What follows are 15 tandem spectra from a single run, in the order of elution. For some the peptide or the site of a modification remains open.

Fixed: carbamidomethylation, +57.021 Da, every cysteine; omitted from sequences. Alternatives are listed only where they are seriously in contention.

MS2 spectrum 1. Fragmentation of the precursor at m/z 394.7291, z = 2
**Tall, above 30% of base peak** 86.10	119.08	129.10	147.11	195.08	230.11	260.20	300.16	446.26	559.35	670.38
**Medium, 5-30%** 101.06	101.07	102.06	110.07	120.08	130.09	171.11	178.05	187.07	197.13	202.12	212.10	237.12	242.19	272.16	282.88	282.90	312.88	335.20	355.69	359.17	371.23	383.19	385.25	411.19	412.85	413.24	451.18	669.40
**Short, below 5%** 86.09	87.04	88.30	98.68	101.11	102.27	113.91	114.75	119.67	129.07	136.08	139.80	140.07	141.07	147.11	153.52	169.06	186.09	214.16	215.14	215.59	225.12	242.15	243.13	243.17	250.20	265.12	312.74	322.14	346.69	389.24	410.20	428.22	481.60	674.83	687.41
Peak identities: 147.11 y(1), 260.20 y(2), 389.24 y(3), 446.26 y(4), 559.35 y(5), 687.41 y(6), 230.11 b(2), 129.10 y(1)-H2O, 130.09 y(1)-NH3, 242.19 y(2)-H2O, 243.17 y(2)-NH3, 371.23 y(3)-H2O, 669.40 y(6)-H2O, 670.38 y(6)-NH3, 335.20 y(6)-H2O²⁺, 212.10 b(2)-H2O, 383.19 b(4)-NH3, 202.12 a(2), 169.06 int GE-H2O, 171.11 int IG, 187.07 int GE, 214.16 int QI-CO, 215.14 int EL-CO, 225.12 int EL-H2O, 242.15 int QI, 243.13 int EL, 300.16 int IGE, 413.24 int IGEL, 428.22 int QIGE, 86.10 Imm-L/I, 101.07 Imm-Q, 101.11 Imm-K, 102.06 Imm-E
Match: TQIGELK (confident, 99%)
Molecular formula: C34H61N9O12; Stretches of unproven order: none

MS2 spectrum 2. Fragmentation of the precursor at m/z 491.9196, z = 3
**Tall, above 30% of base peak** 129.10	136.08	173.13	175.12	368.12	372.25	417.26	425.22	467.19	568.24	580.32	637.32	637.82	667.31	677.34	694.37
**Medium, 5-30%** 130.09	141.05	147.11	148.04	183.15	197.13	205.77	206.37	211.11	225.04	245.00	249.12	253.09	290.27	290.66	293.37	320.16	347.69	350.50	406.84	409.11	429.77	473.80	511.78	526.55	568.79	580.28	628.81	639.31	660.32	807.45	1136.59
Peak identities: 175.12 y(1), 417.26 y(3), 580.32 y(4), 290.66 y(4)²⁺, 694.37 y(5), 347.69 y(5)²⁺, 807.45 y(6), 568.79 y(9)²⁺, 637.32 y(10)²⁺, 425.22 y(10)³⁺, 568.24 b(5), 667.31 b(6), 677.34 y(5)-NH3, 628.81 y(10)-NH3²⁺, 173.13 a(2), 639.31 a(6), 253.09 int HD, 368.12 int HDD, 467.19 int HDDV, 136.08 Imm-Y, 637.82 y(10)²⁺ iso1
Match: SLHDDVLNYNKR (confident, 99%)
Molecular formula: C63H100N20O21; Species: Plasmodium berghei; Stretches of unproven order: S1-L2, N10-K11

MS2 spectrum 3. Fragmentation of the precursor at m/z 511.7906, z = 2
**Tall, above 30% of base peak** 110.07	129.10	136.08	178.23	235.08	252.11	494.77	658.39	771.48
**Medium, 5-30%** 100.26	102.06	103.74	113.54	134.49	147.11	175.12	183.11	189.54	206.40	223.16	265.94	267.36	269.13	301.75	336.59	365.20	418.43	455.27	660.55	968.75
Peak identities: 175.12 y(1), 658.39 y(5), 771.48 y(6), 252.11 b(2), 365.20 b(3), 235.08 b(2)-NH3, 102.06 Imm-E, 110.07 Imm-H
Match: NHILQLER (fairly confident, 90%)
Molecular formula: C44H75N15O13; Species: Plasmodium berghei; Stretches of unproven order: N1-H2, L4-E7

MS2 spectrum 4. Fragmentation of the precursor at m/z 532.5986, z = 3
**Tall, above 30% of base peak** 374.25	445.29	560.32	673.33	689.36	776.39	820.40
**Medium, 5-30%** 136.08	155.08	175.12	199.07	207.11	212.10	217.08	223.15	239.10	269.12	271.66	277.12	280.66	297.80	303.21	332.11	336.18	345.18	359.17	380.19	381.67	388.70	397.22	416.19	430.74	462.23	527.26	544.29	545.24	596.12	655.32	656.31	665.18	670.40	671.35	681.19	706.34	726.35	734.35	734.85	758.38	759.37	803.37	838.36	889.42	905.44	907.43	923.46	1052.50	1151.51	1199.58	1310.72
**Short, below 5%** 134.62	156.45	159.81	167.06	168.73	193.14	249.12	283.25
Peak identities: 175.12 y(1), 303.21 y(2), 374.25 y(3), 445.29 y(4), 223.15 y(4)²⁺, 560.32 y(5), 280.66 y(5)²⁺, 689.36 y(6), 345.18 y(6)²⁺, 776.39 y(7), 388.70 y(7)²⁺, 923.46 y(8), 462.23 y(8)²⁺, 1052.50 y(9), 1199.58 y(10), 734.35 y(13)²⁺, 397.22 b(4), 544.29 b(5), 673.33 b(6), 820.40 b(7), 907.43 b(8), 1151.51 b(10), 271.66 y(5)-H2O²⁺, 671.35 y(6)-H2O, 336.18 y(6)-H2O²⁺, 758.38 y(7)-H2O, 759.37 y(7)-NH3, 905.44 y(8)-H2O, 380.19 b(4)-NH3, 527.26 b(5)-NH3, 655.32 b(6)-H2O, 656.31 b(6)-NH3, 803.37 b(7)-NH3, 889.42 b(8)-H2O, 155.08 int GP, 199.07 int SE-H2O, 212.10 int PN, 217.08 int SE, 249.12 int FE-CO, 269.12 int GPN, 277.12 int FE, 332.11 int SED, 359.17 int PNF, 416.19 int GPNF, 734.85 y(13)²⁺ iso1
Match: KGPNFEFSEDAAKR (confident, 99%)
Molecular formula: C70H106N20O23; Species: Plasmodium berghei; Stretches of unproven order: G2-N4

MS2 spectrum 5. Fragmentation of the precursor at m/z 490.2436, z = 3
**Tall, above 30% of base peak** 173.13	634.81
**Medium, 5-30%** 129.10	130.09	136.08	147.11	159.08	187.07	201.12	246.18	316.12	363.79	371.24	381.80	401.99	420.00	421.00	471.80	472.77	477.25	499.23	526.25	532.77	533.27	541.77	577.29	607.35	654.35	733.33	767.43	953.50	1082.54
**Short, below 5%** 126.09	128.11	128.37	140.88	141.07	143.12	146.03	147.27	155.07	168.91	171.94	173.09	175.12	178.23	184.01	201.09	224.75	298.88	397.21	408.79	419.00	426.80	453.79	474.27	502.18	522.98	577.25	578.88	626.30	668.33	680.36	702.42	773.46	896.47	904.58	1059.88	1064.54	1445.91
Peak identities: 147.11 y(1), 397.21 y(3), 526.25 y(4), 654.35 y(5), 767.43 y(6), 896.47 y(7), 953.50 y(8), 477.25 y(8)²⁺, 1082.54 y(9), 541.77 y(9)²⁺, 577.29 y(10)²⁺, 634.81 y(11)²⁺, 201.12 b(2), 129.10 y(1)-H2O, 130.09 y(1)-NH3, 1064.54 y(9)-H2O, 532.77 y(9)-H2O²⁺, 173.13 a(2), 159.08 int DA-CO, 173.09 int AE-CO, 187.07 int DA, 201.09 int AE, 316.12 int DAE, 136.08 Imm-Y, 533.27 y(9)-H2O²⁺ iso1
Match: SLDAEGEIKESYK (confident, 99%)
Molecular formula: C63H101N15O25; Species: Plasmodium berghei; Stretches of unproven order: S1-L2, S11-Y12

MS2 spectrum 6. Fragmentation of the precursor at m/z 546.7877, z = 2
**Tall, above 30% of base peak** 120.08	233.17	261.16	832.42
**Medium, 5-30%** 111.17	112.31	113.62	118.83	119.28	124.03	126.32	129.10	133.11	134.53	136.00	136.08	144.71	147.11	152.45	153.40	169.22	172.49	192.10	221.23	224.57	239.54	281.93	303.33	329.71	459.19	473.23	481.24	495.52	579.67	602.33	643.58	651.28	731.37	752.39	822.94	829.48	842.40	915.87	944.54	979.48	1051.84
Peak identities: 147.11 y(1), 602.33 y(5), 731.37 y(6), 979.48 y(8), 261.16 b(2), 832.42 b(7), 129.10 y(1)-H2O, 481.24 y(8)-H2O²⁺, 233.17 a(2), 459.19 int TENN, 120.08 Imm-F
Match: LFTENNINK (confident, 99%)
Molecular formula: C48H77N13O16; Species: Plasmodium berghei; Stretches of unproven order: N5-I7

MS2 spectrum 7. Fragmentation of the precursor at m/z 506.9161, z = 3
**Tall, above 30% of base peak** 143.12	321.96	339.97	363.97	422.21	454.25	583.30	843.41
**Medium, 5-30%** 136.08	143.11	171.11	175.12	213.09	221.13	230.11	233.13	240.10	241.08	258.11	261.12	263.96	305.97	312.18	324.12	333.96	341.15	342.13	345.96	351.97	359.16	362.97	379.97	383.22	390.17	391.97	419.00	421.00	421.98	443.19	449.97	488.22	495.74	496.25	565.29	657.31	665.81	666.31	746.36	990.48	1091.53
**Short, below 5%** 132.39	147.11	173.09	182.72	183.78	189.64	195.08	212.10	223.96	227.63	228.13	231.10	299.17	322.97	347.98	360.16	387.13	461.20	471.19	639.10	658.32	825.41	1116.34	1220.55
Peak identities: 175.12 y(1), 312.18 y(2), 383.22 y(3), 454.25 y(4), 227.63 y(4)²⁺, 583.30 y(5), 746.36 y(6), 843.41 y(7), 422.21 y(7)²⁺, 990.48 y(8), 495.74 y(8)²⁺, 1091.53 y(9), 171.11 b(2), 299.17 b(3), 565.29 y(5)-H2O, 825.41 y(7)-H2O, 665.81 y(11)-H2O²⁺, 658.32 b(6)-H2O, 143.12 a(2), 213.09 int ET-H2O, 228.13 int VQ, 230.11 int QE-CO, 231.10 int ET, 233.13 int PY-CO, 240.10 int QE-H2O, 258.11 int QE, 261.12 int PY, 341.15 int QET-H2O, 359.16 int QET, 390.17 int PYE, 461.20 int PYEA, 136.08 Imm-Y, 666.31 y(11)-H2O²⁺ iso1
Match: AVQETFPYEAAHR (confident, 99%)
Molecular formula: C68H99N19O21; Species: Plasmodium berghei; Stretches of unproven order: A1-V2

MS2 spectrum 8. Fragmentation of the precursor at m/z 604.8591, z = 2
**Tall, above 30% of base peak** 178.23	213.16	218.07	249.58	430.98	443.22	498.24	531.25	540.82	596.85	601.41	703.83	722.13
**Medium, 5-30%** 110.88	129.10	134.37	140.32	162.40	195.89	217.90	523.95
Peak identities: 601.41 y(5), 540.82 y(9)²⁺
Match: KNDHILSLIR (tentative, 60%)

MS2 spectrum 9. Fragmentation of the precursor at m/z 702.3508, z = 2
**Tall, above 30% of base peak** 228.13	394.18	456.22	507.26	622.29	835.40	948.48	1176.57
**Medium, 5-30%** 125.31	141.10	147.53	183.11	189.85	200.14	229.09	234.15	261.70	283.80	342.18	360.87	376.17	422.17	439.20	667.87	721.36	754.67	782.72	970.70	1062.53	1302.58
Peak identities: 234.15 y(2), 394.18 y(3), 507.26 y(4), 622.29 y(5), 721.36 y(6), 835.40 y(7), 948.48 y(8), 1062.53 y(9), 1176.57 y(10), 228.13 b(2), 342.18 b(3), 456.22 b(4), 376.17 y(3)-H2O, 439.20 b(4)-NH3, 200.14 a(2), 229.09 int NN
Match: INNNINVDICSK (confident, 99%)
Molecular formula: C57H98N18O21S; Species: Plasmodium berghei; Stretches of unproven order: I1-N2, S11-K12

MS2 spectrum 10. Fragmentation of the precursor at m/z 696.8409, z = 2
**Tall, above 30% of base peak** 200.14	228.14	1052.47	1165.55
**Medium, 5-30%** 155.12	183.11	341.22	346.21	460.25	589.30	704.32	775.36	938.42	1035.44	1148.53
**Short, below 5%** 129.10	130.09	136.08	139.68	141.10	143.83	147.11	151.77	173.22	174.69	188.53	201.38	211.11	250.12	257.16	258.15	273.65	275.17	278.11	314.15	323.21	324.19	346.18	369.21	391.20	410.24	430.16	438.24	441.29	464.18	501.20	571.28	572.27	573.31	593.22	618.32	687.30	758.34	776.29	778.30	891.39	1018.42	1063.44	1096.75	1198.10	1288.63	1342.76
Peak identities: 147.11 y(1), 275.17 y(2), 346.21 y(3), 460.25 y(4), 589.30 y(5), 704.32 y(6), 775.36 y(7), 938.42 y(8), 1052.47 y(9), 1165.55 y(10), 228.14 b(2), 341.22 b(3), 618.32 b(5), 129.10 y(1)-H2O, 130.09 y(1)-NH3, 257.16 y(2)-H2O, 258.15 y(2)-NH3, 571.28 y(5)-H2O, 572.27 y(5)-NH3, 687.30 y(6)-NH3, 758.34 y(7)-NH3, 1035.44 y(9)-NH3, 1148.53 y(10)-NH3, 211.11 b(2)-NH3, 323.21 b(3)-H2O, 324.19 b(3)-NH3, 438.24 b(4)-NH3, 200.14 a(2), 250.12 int NY-CO, 278.11 int NY, 314.15 int NAQ, 391.20 int LNY, 430.16 int ADEN, 464.18 int NYAD, 136.08 Imm-Y
Match: NILNYADENAQK (confident, 99%)
Molecular formula: C59H93N17O22; Species: Plasmodium berghei; Stretches of unproven order: N1-I2

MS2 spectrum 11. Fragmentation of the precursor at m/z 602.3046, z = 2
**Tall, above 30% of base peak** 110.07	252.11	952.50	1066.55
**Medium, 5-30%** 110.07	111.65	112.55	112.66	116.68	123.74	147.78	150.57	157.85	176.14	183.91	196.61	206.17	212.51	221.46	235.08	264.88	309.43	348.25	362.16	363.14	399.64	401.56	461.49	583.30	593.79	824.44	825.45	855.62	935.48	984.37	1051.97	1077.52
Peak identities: 583.30 y(4), 824.44 y(6), 952.50 y(7), 1066.55 y(8), 252.11 b(2), 935.48 y(7)-NH3, 235.08 b(2)-NH3, 362.16 b(3)-H2O, 363.14 b(3)-NH3, 593.79 precursor-NH3²⁺, 110.07 Imm-H, 825.45 y(6) iso1
Match: HNQIQNFFR (confident, 99%)
Molecular formula: C54H78N18O14; Species: Plasmodium berghei; Stretches of unproven order: I4-Q5, N6-R9

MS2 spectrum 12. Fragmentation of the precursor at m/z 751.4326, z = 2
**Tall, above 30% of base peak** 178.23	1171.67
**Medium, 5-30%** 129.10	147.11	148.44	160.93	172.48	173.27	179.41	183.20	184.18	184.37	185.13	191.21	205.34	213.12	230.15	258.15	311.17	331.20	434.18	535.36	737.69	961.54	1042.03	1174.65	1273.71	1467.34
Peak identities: 147.11 y(1), 961.54 y(9), 1171.67 y(11), 230.15 b(2), 331.20 b(3), 129.10 y(1)-H2O, 213.12 b(2)-NH3
Match: TKTPISQATNILSK (fairly confident, 90%)
Molecular formula: C65H116N18O22; Species: Plasmodium berghei; Stretches of unproven order: T1-K2, P4-I5, S6-S13

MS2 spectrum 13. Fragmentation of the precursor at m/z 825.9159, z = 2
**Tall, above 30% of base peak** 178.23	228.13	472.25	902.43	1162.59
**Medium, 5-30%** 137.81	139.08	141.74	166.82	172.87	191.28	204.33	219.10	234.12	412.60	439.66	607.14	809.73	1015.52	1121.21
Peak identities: 472.25 y(4), 902.43 y(8), 1015.52 y(9), 1162.59 y(10), 228.13 b(2)
Match: LNNFFISNQTPNNK (fairly confident, 90%)
Molecular formula: C73H111N21O23; Species: Plasmodium berghei; Stretches of unproven order: L1-N2, N3-F4, S7-T10, P11-K14

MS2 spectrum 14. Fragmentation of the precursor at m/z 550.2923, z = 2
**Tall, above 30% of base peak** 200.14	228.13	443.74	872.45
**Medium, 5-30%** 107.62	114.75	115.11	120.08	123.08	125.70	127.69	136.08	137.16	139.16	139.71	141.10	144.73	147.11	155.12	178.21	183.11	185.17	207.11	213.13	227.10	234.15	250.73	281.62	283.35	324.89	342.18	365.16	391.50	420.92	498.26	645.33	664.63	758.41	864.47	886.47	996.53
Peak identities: 147.11 y(1), 234.15 y(2), 498.26 y(4), 645.33 y(5), 758.41 y(6), 872.45 y(7), 228.13 b(2), 342.18 b(3), 200.14 a(2), 120.08 Imm-F, 136.08 Imm-Y
Match: NINLFTYSK (confident, 99%)
Molecular formula: C51H78N12O15; Species: Plasmodium berghei; Stretches of unproven order: N1-I2, T6-Y7

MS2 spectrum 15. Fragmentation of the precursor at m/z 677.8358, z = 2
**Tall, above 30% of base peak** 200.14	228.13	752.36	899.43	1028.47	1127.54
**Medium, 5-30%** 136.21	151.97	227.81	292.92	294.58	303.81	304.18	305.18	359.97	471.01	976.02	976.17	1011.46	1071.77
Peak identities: 752.36 y(6), 899.43 y(7), 1028.47 y(8), 1127.54 y(9), 228.13 b(2), 200.14 a(2)
Match: NLVEFSFQNEK (fairly confident, 90%)
Molecular formula: C61H91N15O20; Species: Plasmodium berghei; Stretches of unproven order: N1-L2, S6-K11

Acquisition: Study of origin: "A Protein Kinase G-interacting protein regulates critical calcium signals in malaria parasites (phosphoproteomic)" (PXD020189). The material is from Plasmodium berghei ANKA. Conditions of this sample: strain: ANKA. The proteins had been digested by trypsin. Data were collected on Orbitrap Fusion Lumos.